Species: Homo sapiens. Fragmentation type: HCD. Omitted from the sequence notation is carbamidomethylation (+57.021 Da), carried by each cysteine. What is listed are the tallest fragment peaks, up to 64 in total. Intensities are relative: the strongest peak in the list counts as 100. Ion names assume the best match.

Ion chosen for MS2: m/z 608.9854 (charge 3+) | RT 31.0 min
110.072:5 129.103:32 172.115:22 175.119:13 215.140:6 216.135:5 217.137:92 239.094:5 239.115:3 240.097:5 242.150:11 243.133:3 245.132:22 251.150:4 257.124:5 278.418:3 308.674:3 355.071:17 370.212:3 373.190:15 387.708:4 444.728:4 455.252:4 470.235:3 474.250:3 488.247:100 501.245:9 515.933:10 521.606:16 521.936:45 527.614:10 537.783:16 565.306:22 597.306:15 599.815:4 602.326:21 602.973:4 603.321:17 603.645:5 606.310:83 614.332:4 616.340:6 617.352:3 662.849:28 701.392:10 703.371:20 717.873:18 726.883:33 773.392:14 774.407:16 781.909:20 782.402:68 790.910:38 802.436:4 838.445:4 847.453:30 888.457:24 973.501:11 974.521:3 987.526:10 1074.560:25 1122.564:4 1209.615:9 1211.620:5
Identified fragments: y1 +R = 175.119, y4 +PSE = 488.247, y5 +K = 616.340, y5^2+ = 308.674, y6 +S = 703.371, y7 +A = 774.407, y7^2+ = 387.708, y8 +N = 888.457, y8^2+ = 444.728, y9 +V = 987.526, y10 +S = 1074.560, y10^2+ = 537.783, y11 +H = 1211.620, y11^2+ = 606.310, y12^2+ +L = 662.849, y13^2+ +Q = 726.883, y14^2+ +Q = 790.910, y15^2+ +L = 847.453, y15^3+ = 565.306, b2 +ML = 245.132, b3 +Q = 373.190, b4 +Q = 501.245, b5 +L = 614.332, b10 = 1122.564, b11 +S = 1209.615, b13^2+ +KP = 717.873, y4-H2O = 470.235, y14-H2O^2+ = 781.909, y14-NH3^2+ = 782.402, y15-H2O^2+ = 838.445, b5-NH3 = 597.306, a2 = 217.137, prec-H2O^3+ = 602.973, SK internal = 216.135, LQ internal = 242.150, LH internal = 251.150, QQ internal = 257.124, immonium H = 110.072
Best candidate: MLQQLHSVNASKPSER
Probability: 99%
Modified residues: none
Calculated monoisotopic mass: 1823.9312 Da
Mass error: +1.7 ppm
Matched intensity: 74%
Bonds covered: 14 of 15
Source protein: Serine/threonine-protein kinase PLK1 (PLK1, P53350)
Residues: 377-392
Measured neutral mass: 1823.934 Da
Residues the ladder does not order: S14-E15
Probably co-isolated: LEGNTVGVEAAR, 2+, precursor 608.32. Ions: b2 = 243.133, y6 = 602.326, y7 = 701.392, y8 = 802.436, y10 = 973.501